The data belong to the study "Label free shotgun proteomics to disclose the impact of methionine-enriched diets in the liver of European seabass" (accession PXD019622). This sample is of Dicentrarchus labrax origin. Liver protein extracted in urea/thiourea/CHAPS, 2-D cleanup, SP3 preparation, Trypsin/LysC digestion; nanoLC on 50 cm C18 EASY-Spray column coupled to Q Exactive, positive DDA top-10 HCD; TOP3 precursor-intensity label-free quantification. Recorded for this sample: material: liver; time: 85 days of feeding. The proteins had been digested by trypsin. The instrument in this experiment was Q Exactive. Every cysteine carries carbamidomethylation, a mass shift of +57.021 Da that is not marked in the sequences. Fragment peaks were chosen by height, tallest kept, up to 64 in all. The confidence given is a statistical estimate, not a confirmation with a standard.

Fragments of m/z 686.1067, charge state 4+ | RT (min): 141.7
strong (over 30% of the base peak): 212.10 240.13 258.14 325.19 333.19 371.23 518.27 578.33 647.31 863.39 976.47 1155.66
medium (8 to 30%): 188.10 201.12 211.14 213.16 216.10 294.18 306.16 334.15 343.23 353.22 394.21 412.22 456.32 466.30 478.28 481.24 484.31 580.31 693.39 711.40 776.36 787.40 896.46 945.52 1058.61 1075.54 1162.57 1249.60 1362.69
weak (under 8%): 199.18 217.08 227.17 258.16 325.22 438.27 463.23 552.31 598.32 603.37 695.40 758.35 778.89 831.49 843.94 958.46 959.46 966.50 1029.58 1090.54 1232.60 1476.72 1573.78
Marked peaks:
294.18 → y2
306.16 → a2
334.15 → b2
896.46 → y8
1090.54 → y10
1232.60 → y12
Candidate peptides: {"FWVLGAHPNLNLFAAGHDSGMIVFK": "tentative"}
Measured neutral mass: 2740.398 Da